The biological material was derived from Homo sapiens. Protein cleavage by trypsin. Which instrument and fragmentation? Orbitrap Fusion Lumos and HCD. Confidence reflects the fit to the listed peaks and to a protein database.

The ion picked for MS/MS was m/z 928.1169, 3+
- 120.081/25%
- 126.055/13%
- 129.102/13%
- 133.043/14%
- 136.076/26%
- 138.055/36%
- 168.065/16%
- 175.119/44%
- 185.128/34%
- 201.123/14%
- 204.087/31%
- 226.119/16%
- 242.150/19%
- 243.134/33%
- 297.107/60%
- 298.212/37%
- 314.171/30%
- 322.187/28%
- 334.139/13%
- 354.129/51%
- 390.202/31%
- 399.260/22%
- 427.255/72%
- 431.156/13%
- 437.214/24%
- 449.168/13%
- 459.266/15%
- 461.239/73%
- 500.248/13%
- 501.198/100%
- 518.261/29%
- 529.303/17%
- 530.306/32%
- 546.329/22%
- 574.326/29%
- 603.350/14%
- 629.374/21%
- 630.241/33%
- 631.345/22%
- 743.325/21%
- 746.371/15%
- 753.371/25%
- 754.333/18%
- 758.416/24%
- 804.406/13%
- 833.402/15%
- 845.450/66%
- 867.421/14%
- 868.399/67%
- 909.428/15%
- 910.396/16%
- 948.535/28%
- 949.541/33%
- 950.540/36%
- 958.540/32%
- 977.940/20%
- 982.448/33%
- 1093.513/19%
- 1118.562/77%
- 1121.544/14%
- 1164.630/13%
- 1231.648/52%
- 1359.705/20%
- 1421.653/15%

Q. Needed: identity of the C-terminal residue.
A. Arginine, i.e. R.

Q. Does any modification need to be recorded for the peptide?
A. Yes, it has oxidation on M4, carbamidomethylation on C12 and carbamidomethylation on C16.

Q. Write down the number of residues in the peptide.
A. Its length is 25 residues.

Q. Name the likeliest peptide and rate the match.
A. HLGM(ox)VAQDPQGC(cam)LQLC(cam)LSEVANGLR, almost certain

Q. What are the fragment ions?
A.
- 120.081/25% [none]
- 126.055/13% [none]
- 129.102/13% [none]
- 133.043/14% [imm(C(cam))]
- 136.076/26% [none]
- 138.055/36% [none]
- 168.065/16% [none]
- 175.119/44% [y(1)]
- 185.128/34% [none]
- 201.123/14% [none]
- 204.087/31% [none]
- 226.119/16% [none]
- 242.150/19% [none]
- 243.134/33% [none]
- 297.107/60% [none]
- 298.212/37% [none]
- 314.171/30% [none]
- 322.187/28% [none]
- 334.139/13% [none]
- 354.129/51% [none]
- 390.202/31% [none]
- 399.260/22% [none]
- 427.255/72% [none]
- 431.156/13% [none]
- 437.214/24% [none]
- 449.168/13% [none]
- 459.266/15% [y(4)]
- 461.239/73% [none]
- 500.248/13% [none]
- 501.198/100% [none]
- 518.261/29% [none]
- 529.303/17% [none]
- 530.306/32% [y(5)]
- 546.329/22% [none]
- 574.326/29% [none]
- 603.350/14% [none]
- 629.374/21% [y(6)]
- 630.241/33% [none]
- 631.345/22% [none]
- 743.325/21% [none]
- 746.371/15% [none]
- 753.371/25% [b(7)]
- 754.333/18% [none]
- 758.416/24% [y(7)]
- 804.406/13% [b(8)-64]
- 833.402/15% [none]
- 845.450/66% [y(8)]
- 867.421/14% [none]
- 868.399/67% [b(8)]
- 909.428/15% [none]
- 910.396/16% [none]
- 948.535/28% [none]
- 949.541/33% [none]
- 950.540/36% [none]
- 958.540/32% [y(9)]
- 977.940/20% [none]
- 982.448/33% [none]
- 1093.513/19% [b(10)]
- 1118.562/77% [y(10)]
- 1121.544/14% [none]
- 1164.630/13% [none]
- 1231.648/52% [y(11)]
- 1359.705/20% [y(12)]
- 1421.653/15% [none]

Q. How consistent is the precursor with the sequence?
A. Since the calculated m/z is 928.1193, the error works out to -2.6 ppm.

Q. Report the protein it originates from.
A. HHIP-like protein 2 (HHIPL2, Q6UWX4), residues 193 to 217.

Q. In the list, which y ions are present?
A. y1, y4, y5, y6, y7, y8, y9, y10, y11 and y12.